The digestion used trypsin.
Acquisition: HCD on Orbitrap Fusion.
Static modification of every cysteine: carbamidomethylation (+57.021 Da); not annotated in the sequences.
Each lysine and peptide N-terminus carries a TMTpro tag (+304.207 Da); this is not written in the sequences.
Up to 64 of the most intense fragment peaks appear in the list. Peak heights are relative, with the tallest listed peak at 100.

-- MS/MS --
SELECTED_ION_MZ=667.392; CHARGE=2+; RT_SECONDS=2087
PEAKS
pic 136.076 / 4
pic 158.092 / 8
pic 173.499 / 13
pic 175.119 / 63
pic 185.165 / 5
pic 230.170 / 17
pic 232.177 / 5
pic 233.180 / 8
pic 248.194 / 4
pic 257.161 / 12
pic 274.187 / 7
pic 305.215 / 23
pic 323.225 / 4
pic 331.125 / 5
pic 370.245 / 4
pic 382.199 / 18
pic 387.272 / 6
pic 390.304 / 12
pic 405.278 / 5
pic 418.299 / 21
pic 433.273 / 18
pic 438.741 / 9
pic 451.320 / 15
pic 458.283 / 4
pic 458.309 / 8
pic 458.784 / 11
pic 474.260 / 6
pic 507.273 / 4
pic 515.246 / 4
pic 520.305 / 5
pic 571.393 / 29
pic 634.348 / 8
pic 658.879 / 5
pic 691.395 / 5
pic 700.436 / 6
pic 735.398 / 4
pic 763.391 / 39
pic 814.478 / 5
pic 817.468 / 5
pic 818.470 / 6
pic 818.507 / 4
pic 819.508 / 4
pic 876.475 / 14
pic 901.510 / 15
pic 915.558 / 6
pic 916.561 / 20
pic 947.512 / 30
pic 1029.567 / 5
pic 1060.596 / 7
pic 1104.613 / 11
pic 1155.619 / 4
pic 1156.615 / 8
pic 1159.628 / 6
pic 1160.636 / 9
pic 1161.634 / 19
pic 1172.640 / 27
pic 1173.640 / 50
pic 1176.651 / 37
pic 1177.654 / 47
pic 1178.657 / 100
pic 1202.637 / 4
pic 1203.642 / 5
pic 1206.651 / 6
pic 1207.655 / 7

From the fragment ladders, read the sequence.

Precursor (2+) at m/z 667.392: neutral mass 1332.769 Da.

y series, read from the C-terminus, starting from water plus a proton (19.018):
y1 175.119: +156.101 = R
y2 274.187: +99.068 = V
y3 387.272: +113.085 = L/I
y4 458.309: +71.037 = A
y5 571.393: +113.084 = L/I
y6 700.436: +129.043 = E
y7 814.478: +114.042 = N
y8 901.510: +87.032 = S
MH+ exceeds the last y ion by 432.27, corresponding to Q with the terminal +304.21

b ladder, starting at 1.007 for a proton, read from the N-terminus:
b1 433.273: +432.266 = Q with the terminal +304.21
b2 520.305: +87.032 = S
b3 634.348: +114.043 = N
b4 763.391: +129.043 = E
b5 876.475: +113.084 = L/I
b6 947.512: +71.037 = A
b7 1060.596: +113.084 = L/I
MH+ minus water minus the last b ion: 255.17 = a gap, perhaps R + V

The spectrum is assigned to QSNELALVR, calculated mass 1332.769 Da. These steps cannot tell L from I.

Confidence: confident, 99%
What each peak is: 158.092 [y1-NH3] | 175.119 [y1] | 257.161 [y2-NH3] | 274.187 [y2] | 305.215 [whole tag] | 331.125 [internal SNE] | 370.245 [y3-NH3] | 387.272 [y3] | 405.278 [a1] | 433.273 [b1] | 458.309 [y4] | 520.305 [b2] | 571.393 [y5] | 634.348 [b3] | 658.879 [p-NH3 2+] | 700.436 [y6] | 735.398 [a4] | 763.391 [b4] | 814.478 [y7] | 876.475 [b5] | 901.510 [y8] | 947.512 [b6] | 1060.596 [b7]